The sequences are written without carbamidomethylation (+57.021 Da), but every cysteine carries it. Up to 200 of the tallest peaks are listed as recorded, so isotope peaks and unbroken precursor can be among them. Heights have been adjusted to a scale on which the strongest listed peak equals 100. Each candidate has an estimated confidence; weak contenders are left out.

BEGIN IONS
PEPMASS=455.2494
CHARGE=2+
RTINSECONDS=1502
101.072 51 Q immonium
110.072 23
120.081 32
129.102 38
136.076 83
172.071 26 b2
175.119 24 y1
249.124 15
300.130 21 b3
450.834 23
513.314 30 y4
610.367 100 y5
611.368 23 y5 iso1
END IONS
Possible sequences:
#1 NGQPPIQR (confidence 0.99)
Modifications: none
Error: +1.6 ppm
Bond coverage: 4 of 7
Protein: Fibronectin (FN1, Q28377)
Order taken from the database: N1-G2, P5-Q7

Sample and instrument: The sample derives from Equus caballus. The sample: material: synovial fluid; extract: ProteoMiner depleted. Peptides were generated by digestion with trypsin. Instrument used: Q Exactive.